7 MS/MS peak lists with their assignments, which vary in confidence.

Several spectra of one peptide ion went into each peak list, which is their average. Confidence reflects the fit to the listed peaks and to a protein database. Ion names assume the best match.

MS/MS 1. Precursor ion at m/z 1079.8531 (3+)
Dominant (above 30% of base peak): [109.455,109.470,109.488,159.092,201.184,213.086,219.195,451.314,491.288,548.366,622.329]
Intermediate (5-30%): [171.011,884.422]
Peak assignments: y1 +K[iTRAQ8plex] 451.314, y2 +P 548.366, b1 +[iTRAQ8plex]-W 491.288, b2 +M 622.329, b4 +FD 884.422, internal PD 213.086, imm. W 159.092
Rank 1: [iTRAQ8plex]-WMFDEEEANGPDIWNTTWYPK[iTRAQ8plex]
Assignment confidence: highly likely
Alternatives: -
Theoretical neutral mass: 3236.5375 Da | Bond coverage: 5 of 20 | Organism: Arabidopsis thaliana | Residues whose order the peaks leave open: F3-D4, E5-Y19

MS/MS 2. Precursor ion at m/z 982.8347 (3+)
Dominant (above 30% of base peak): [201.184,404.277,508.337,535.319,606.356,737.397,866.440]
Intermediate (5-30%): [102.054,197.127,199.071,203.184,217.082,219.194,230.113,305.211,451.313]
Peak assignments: y1 +K[iTRAQ8plex] 451.313, y2 +G 508.337, b1 +[iTRAQ8plex]-V 404.277, b2 +M 535.319, b3 +A 606.356, b4 +M 737.397, b5 +E 866.440, internal ES-18 199.071, internal ES 217.082, internal TQ 230.113, imm. E 102.054, tag ion 305.211
Rank 1: [iTRAQ8plex]-VMAMESEADALTQIGTDELEGK[iTRAQ8plex]
Assignment confidence: highly likely
Alternatives: -
Theoretical neutral mass: 2945.4823 Da | Bond coverage: 7 of 21 | Organism: Arabidopsis thaliana | Residues whose order the peaks leave open: S6-E20

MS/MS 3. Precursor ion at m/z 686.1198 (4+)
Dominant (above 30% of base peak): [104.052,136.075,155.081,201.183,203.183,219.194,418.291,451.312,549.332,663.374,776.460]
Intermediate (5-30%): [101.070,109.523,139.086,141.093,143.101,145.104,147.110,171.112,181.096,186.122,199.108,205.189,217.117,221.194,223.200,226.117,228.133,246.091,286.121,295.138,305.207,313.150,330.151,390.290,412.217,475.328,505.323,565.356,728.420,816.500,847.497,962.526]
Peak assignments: y1 +K[iTRAQ8plex] 451.312, y2 +N 565.356, y3 +Y 728.420, b1 +[iTRAQ8plex]-L 418.291, b2 +M 549.332, b3 +N 663.374, b4 +I 776.460, b5 +A 847.497, b6 +D 962.526, a1 390.290, internal PG 155.081, internal PT-28 171.112, internal PT-18 181.096, internal PT 199.108, internal NI 228.133, internal MN 246.091, internal PGM 286.121, internal NPT-18 295.138, internal NPT 313.150, internal PTNV 412.217, imm. Q 101.070, imm. M 104.052, imm. Y 136.075, tag ion 305.207
Rank 1: [iTRAQ8plex]-LMNIADNPTNVQLPGMYNK[iTRAQ8plex]
Assignment confidence: almost certain
Alternatives: -
Theoretical neutral mass: 2740.4502 Da | Bond coverage: 9 of 18 | Organism: Arabidopsis thaliana | Residues whose order the peaks leave open: N7-M16

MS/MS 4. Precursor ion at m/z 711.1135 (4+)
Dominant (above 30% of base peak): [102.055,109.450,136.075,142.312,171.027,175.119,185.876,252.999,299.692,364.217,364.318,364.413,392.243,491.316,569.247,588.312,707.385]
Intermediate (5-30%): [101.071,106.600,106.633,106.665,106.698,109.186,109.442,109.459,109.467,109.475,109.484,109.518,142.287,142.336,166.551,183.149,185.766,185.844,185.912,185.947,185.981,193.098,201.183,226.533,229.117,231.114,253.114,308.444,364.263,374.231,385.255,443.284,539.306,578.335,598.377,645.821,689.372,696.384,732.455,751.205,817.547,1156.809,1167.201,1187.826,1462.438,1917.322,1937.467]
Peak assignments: y1 +R 175.119, y3 +PL 385.255, y5 +GR 598.377, y5(2+) 299.692, y10(2+) 588.312, y11(2+) +N[Deamidated] 645.821, b1 +[iTRAQ8plex]-S 392.243, b2 +V 491.316, b4 +SE 707.385, y6-17 696.384, b4-18 689.372, imm. Q 101.071, imm. E 102.055, imm. Y 136.075
Rank 1: [iTRAQ8plex]-SVSEVEAAAQQFN[Deamidated]GYELDGRPLR
Assignment confidence: highly likely
Alternatives: -
Theoretical neutral mass: 2840.4248 Da | Bond coverage: 8 of 22 | Organism: Arabidopsis thaliana | Residues whose order the peaks leave open: S3-E4, V5-F12, G14-D18, G19-R20, P21-L22

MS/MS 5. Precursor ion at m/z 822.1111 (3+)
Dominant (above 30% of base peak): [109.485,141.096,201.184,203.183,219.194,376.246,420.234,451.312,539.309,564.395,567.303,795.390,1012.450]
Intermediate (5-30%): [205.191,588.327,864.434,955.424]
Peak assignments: y1 +K[iTRAQ8plex] 451.312, y2 +L 564.395, b1 +[iTRAQ8plex]-D 420.234, b2 +F 567.303, b4 +PM 795.390, b5 +C[Carbamidomethyl] 955.424, b6 +G 1012.450, a2 539.309
Rank 1: [iTRAQ8plex]-DFPMC[Carbamidomethyl]GFSNTVVQILK[iTRAQ8plex]
Assignment confidence: highly likely
Alternatives: -
Theoretical neutral mass: 2463.3115 Da | Bond coverage: 7 of 15 | Organism: Arabidopsis thaliana | Residues whose order the peaks leave open: P3-M4, F7-I14

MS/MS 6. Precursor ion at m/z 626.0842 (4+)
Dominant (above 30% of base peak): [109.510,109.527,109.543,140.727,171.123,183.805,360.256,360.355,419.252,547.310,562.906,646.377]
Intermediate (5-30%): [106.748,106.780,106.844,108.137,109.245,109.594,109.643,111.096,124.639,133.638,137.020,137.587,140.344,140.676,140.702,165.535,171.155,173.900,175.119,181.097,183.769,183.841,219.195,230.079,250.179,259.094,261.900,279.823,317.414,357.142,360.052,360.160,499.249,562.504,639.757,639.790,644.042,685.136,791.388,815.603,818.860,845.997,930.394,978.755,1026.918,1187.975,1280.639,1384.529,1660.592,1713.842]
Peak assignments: y1 +R 175.119, y7 791.388, b1 +[iTRAQ8plex]-N 419.252, b3 +AG 547.310, b4 +V 646.377
Rank 1: [iTRAQ8plex]-NAGVPTVPGSDGLLQSTEEAVR
Assignment confidence: about even
Alternatives: -

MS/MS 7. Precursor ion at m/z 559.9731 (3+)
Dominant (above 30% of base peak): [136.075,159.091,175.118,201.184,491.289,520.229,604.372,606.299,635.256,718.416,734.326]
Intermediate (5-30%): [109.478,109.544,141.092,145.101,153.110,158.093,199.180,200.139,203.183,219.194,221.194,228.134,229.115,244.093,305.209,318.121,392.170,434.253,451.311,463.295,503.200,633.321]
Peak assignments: y1 +R 175.118, y3 +GC[Carbamidomethyl] 392.170, y4 +Q 520.229, y5 +D 635.256, y6 +V 734.326, b1 +[iTRAQ8plex]-W 491.289, b2 +I 604.372, b3 +N 718.416, y1-17 158.093, y4-17 503.200, a1 463.295, internal IN-28 200.139, internal IN 228.134, internal DQ 244.093, imm. W 159.091, tag ion 305.209
Rank 1: [iTRAQ8plex]-WINLLVDQGC[Carbamidomethyl]R
Assignment confidence: almost certain
Alternatives: -
Theoretical neutral mass: 1676.8975 Da | Bond coverage: 8 of 10 | Organism: Arabidopsis thaliana | Residues whose order the peaks leave open: G9-C10

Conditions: The sample analysed here came from Arabidopsis thaliana. How were the ions fragmented? By HCD.